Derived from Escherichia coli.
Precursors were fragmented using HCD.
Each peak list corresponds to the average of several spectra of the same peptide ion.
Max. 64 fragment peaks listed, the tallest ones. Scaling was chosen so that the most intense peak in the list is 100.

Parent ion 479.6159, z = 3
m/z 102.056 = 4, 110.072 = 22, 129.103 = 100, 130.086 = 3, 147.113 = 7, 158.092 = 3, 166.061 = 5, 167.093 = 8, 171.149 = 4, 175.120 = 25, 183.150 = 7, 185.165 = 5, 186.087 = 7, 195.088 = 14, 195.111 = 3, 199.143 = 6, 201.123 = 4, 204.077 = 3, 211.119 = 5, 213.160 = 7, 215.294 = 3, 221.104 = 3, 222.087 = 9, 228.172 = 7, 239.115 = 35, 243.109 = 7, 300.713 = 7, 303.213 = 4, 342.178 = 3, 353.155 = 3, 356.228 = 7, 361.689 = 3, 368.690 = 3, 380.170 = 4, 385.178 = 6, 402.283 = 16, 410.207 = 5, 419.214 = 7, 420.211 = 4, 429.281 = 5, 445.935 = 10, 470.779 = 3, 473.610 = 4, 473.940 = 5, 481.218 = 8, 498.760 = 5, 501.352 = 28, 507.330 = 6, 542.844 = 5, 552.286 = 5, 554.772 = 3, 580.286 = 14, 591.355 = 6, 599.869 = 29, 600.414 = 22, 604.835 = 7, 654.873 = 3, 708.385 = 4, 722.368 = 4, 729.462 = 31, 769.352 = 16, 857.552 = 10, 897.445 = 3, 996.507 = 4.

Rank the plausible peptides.
THNAGVKEVVVKR, very high, 99%

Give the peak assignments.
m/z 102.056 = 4 Imm-E, 110.072 = 22 Imm-H, 129.103 = 100 ?, 130.086 = 3 ?, 147.113 = 7 ?, 158.092 = 3 y(1)-17, 166.061 = 5 ?, 167.093 = 8 ?, 171.149 = 4 internal-VV-28, 175.120 = 25 y(1), 183.150 = 7 ?, 185.165 = 5 ?, 186.087 = 7 internal-NA, 195.088 = 14 ?, 195.111 = 3 ?, 199.143 = 6 internal-VV, 201.123 = 4 ?, 204.077 = 3 ?, 211.119 = 5 a(2), 213.160 = 7 ?, 215.294 = 3 ?, 221.104 = 3 b(2)-18, 222.087 = 9 ?, 228.172 = 7 internal-VK, 239.115 = 35 b(2), 243.109 = 7 internal-NAG, 300.713 = 7 y(5)^2, 303.213 = 4 y(2), 342.178 = 3 internal-NAGV, 353.155 = 3 b(3), 356.228 = 7 y(6)-18^2, 361.689 = 3 ?, 368.690 = 3 ?, 380.170 = 4 internal-HNAG, 385.178 = 6 ?, 402.283 = 16 y(3), 410.207 = 5 b(8)-18^2, 419.214 = 7 b(8)^2, 420.211 = 4 ?, 429.281 = 5 y(7)^2, 445.935 = 10 y(12)^3, 470.779 = 3 ?, 473.610 = 4 precursor-18^3, 473.940 = 5 precursor-17^3, 481.218 = 8 b(5), 498.760 = 5 ?, 501.352 = 28 y(4), 507.330 = 6 y(9)^2, 542.844 = 5 y(10)^2, 552.286 = 5 a(6), 554.772 = 3 ?, 580.286 = 14 b(6), 591.355 = 6 y(11)-17^2, 599.869 = 29 y(11)^2, 600.414 = 22 y(5), 604.835 = 7 ?, 654.873 = 3 ?, 708.385 = 4 b(7), 722.368 = 4 ?, 729.462 = 31 y(6), 769.352 = 16 ?, 857.552 = 10 y(7), 897.445 = 3 ?, 996.507 = 4 ?.